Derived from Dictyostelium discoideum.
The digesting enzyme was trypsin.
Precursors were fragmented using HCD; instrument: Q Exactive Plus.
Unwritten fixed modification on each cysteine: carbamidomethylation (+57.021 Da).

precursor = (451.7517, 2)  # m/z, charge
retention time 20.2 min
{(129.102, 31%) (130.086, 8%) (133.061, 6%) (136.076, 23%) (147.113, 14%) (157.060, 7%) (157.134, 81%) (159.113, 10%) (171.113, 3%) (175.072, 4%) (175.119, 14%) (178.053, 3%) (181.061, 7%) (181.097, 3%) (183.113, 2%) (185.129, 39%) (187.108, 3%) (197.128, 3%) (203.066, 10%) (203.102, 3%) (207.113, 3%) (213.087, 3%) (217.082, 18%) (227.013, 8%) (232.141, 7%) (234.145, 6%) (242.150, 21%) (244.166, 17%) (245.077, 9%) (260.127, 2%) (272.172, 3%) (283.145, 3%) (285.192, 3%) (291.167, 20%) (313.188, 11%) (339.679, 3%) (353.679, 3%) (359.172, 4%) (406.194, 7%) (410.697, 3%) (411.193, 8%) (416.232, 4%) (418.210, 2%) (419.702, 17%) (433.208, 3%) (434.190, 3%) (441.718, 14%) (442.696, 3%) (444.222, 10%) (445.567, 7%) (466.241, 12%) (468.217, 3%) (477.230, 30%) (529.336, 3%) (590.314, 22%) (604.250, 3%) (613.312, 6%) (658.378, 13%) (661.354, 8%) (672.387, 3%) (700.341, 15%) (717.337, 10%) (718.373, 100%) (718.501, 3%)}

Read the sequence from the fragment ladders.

The precursor is at m/z 451.7517, its charge is 2+, and its neutral mass is 901.489 Da.

y series, read from the C-terminus, beginning at water plus a proton (19.018):
y1 147.113: +128.095 = K
y2 234.145: +87.032 = S
y3 291.167: +57.022 = G
y4 406.194: +115.027 = D
y5 477.230: +71.036 = A
y6 590.314: +113.084 = L/I
y7 661.354: +71.040 = A
y8 718.373: +57.019 = G
Last y ion to whole peptide (MH+): 184.12 = a gap, perhaps A + L/I

b ions: N-terminus first, starting mass one proton (1.007):
b2 185.129: +184.122 = a gap, perhaps A + L/I
b3 242.150: +57.021 = G
b4 313.188: +71.038 = A

What the steps support is [184.122 Da]GALADGSK; they leave the rest open. L is written for L/I.

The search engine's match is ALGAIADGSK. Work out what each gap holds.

Gap 184.122 -> AL (184.121)
Whole peptide: calculated 901.487 Da, measured 901.489.

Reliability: very strong, 99%
Identified fragments: 129.102: y1-18, 130.086: y1-17, 147.113: y1, 157.134: a2, 171.113: internal-LG, 185.129: b2, 234.145: y2, 242.150: b3, 285.192: a4, 291.167: y3, 313.188: b4, 406.194: y4, 416.232: y9^2, 477.230: y5, 590.314: y6, 661.354: y7, 718.373: y8